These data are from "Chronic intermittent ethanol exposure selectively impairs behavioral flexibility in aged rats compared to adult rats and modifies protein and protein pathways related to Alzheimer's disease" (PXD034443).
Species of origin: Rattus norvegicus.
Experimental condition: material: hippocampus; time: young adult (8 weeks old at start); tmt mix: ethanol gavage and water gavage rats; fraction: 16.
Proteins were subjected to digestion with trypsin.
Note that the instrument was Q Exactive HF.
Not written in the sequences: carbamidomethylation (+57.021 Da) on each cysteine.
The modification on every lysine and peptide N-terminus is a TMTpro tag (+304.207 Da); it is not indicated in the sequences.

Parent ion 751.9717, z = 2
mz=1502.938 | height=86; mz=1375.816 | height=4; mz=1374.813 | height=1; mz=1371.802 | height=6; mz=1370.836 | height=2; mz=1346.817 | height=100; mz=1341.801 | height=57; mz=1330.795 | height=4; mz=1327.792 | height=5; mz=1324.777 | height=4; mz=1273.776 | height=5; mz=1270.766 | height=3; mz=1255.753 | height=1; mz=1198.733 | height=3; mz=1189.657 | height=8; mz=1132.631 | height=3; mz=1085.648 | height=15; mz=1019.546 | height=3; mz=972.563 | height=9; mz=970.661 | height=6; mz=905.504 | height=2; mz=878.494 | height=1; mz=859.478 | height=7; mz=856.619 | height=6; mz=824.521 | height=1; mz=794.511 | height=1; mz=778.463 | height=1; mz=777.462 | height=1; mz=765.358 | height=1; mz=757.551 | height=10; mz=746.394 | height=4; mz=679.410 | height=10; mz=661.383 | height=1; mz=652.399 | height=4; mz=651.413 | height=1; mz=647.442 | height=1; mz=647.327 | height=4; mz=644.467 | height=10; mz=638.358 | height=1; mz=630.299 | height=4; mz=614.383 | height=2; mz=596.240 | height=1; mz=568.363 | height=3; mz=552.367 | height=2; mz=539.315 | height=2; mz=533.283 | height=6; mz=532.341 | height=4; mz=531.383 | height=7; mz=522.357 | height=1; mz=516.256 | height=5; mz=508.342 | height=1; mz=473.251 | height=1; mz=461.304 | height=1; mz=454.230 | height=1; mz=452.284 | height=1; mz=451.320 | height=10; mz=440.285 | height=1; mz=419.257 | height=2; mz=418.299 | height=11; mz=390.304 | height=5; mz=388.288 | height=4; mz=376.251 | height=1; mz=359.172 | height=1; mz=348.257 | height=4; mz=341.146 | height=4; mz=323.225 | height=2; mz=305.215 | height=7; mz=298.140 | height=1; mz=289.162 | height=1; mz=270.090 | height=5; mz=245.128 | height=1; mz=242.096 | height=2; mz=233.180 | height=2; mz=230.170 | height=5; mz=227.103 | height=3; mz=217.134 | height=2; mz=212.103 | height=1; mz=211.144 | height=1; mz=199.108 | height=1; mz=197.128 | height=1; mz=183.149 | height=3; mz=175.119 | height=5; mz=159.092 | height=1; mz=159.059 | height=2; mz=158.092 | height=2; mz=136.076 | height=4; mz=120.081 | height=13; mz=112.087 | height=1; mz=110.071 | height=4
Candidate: LLLLVNPFGGR (very high)
Formula: C65[13C]7H120N16[15N]2O16; Precursor mass error: -1.1 ppm; Intensity explained: 41%; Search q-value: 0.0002; Source protein: sphingosine kinase (Sphk2, A6JB73); Protein positions: 148-158; Order not fixed by the main ion series: P7-F8
Peak identities:
parent+	1502.94
y10+	1085.65
immonium F	120.08
b1+	418.30
b4+	757.55
b3+	644.47
y9+	972.56
cleaved tag	305.22
b2+	531.38
y8+	859.48
y5+	533.28
b6+	970.66
b5+	856.62
y1+	175.12
y5-NH3+	516.26
a1+	390.30
y6-NH3+	630.30
y6+	647.33
y7+	746.39
y1-NH3+	158.09
int. NPF	359.17
int. LLVN	440.29
immonium R-NH3	112.09
y3+	289.16